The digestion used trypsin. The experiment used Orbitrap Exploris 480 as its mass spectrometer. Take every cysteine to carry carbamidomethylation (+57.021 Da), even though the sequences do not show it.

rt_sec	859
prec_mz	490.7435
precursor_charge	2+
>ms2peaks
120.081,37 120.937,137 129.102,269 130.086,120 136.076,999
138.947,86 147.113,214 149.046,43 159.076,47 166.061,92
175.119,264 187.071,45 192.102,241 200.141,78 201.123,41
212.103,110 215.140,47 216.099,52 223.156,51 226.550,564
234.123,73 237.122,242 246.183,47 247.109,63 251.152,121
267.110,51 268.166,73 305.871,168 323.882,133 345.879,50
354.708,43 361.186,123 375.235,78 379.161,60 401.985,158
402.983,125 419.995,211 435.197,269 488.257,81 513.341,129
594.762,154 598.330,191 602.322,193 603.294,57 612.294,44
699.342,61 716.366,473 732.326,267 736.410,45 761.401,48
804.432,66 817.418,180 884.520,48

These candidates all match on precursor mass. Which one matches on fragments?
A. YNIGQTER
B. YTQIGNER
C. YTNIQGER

C - YTNIQGER.

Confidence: 99%
Fragment assignments: 136.08 (imm(Y)), 716.37 (y6), 175.12 (y1), 237.12 (a2), 602.32 (y5), 817.42 (y7), 361.19 (y3), 247.11 (b2-18), 699.34 (y6-17), 379.16 (b3)